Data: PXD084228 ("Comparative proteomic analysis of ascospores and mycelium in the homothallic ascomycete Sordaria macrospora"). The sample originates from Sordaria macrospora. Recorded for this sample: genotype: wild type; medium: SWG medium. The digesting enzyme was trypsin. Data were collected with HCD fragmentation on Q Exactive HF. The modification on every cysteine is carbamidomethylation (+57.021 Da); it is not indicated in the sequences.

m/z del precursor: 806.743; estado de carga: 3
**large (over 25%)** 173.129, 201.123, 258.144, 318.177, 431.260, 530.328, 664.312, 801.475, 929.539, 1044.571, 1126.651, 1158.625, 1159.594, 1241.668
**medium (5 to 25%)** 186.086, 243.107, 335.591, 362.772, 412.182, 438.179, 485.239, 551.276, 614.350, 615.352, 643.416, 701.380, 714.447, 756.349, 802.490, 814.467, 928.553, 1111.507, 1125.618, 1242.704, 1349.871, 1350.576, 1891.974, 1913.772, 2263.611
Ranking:
* DGTGTVTAANASTLNDGASALVLGNK, very likely
PTMs: none | Molecular formula: C99H168N30O40 | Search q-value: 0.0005 | Observed mass: 2417.207 Da | Order taken from the database: D1-L14, G17-A18, G24-K26
What each peak is:
318.177  y3
431.260  y4
530.328  y5
643.416  y6
714.447  y7
801.475  y8
929.539  y10
1044.571  y11
1158.625  y12
756.349  b9-H2O
258.144  int(GTV)